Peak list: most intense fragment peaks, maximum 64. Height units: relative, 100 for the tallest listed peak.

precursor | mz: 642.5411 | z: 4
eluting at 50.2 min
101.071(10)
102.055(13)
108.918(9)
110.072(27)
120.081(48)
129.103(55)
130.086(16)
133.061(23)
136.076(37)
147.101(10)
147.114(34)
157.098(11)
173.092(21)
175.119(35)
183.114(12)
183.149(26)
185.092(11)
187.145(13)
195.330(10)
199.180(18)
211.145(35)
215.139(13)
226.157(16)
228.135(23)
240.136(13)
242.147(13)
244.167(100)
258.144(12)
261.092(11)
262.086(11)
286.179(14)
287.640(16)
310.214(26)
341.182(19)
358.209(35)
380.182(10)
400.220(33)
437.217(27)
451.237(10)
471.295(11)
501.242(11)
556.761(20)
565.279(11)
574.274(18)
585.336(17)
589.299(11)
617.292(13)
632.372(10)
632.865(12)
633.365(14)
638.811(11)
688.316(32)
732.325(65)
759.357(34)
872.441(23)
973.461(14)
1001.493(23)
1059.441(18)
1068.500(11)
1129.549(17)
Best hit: KEMEVDPSNM(ox)NFQELANHFDR
Confidence: 0.99
Mods: oxidation on M10
Formula: C108H163N31O38S2
Precursor error: +5.3 ppm
Bond coverage: 12 of 20
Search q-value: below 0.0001
Protein match: Large ribosomal subunit protein mL53 (MRPL44, P19956)
Position in protein: 64-84
Protein's organism: Saccharomyces cerevisiae
Order not shown by the fragments: K1-E2, M3-V5, P7-N11, F19-D20
Peak assignments:
- 732.325: b6
- 120.081: immonium F
- 175.119: y1
- 759.357: y6
- 688.316: y5
- 437.217: y3
- 110.072: immonium H
- 872.441: y7
- 1001.493: y8
- 556.761: y9-NH3++
- 574.274: y4
- 1129.549: y9
- 287.640: y4++
- 617.292: b5
- 240.136: b2-H2O
- 102.055: immonium E
- 258.144: b2
- 638.811: y10++
- 589.299: a5
- 501.242: y8++
- 565.279: y9++
- 101.071: immonium Q
- 380.182: y6++

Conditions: Source organism: Saccharomyces cerevisiae. Conditions of this sample: material: mitochondria; genotype: wild type; method: Orbitrap Exploris 480, DDA positive mode. Cleaved with trypsin. Fragmentation mode: HCD.